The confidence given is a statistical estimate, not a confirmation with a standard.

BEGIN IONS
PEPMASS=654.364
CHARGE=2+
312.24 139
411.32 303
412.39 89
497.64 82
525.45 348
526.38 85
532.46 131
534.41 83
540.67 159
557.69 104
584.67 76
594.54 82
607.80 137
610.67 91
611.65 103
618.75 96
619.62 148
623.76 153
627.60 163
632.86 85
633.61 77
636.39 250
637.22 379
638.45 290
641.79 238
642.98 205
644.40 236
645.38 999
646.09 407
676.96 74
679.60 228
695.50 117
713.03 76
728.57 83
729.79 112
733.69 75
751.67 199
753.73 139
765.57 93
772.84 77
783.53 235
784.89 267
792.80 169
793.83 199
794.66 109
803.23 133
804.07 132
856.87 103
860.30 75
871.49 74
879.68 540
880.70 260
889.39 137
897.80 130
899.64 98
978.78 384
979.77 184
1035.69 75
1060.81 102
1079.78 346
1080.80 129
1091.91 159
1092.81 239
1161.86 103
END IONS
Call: DITVQLLNYTK
Estimated confidence: 0.99
Modified residues: none; Formula: C59H98N14O19; Monoisotopic mass: 1306.7133 Da; Backbone bonds with an ion: 8 of 10; Neutral mass: 1306.713 Da
Fragment assignments: 312.24 b3-18; 411.32 y3; 412.39 y3 13C; 525.45 y4; 526.38 y4 13C; 645.38 prec-18^2; 733.69 y6-18; 751.67 y6; 765.57 b7-18; 783.53 b7; 879.68 y7; 880.70 y7 13C; 897.80 b8; 978.78 y8; 979.77 y8 13C; 1060.81 b9; 1079.78 y9; 1080.80 y9 13C; 1161.86 b10

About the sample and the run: The sample originates from Selaginella moellendorffii. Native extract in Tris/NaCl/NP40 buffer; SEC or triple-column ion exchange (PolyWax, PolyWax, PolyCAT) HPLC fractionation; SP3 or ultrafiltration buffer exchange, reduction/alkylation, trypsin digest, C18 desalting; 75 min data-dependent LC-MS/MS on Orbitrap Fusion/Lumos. Sample conditions: run type: fraction series; material: green tissue; extract: native protein extract, size exclusion chromatography; fraction: SEC fraction 03. The proteins had been digested by trypsin. The experiment used Orbitrap Fusion Lumos as its mass spectrometer. Low-resolution MS/MS; allow 0.5 m/z on fragment masses.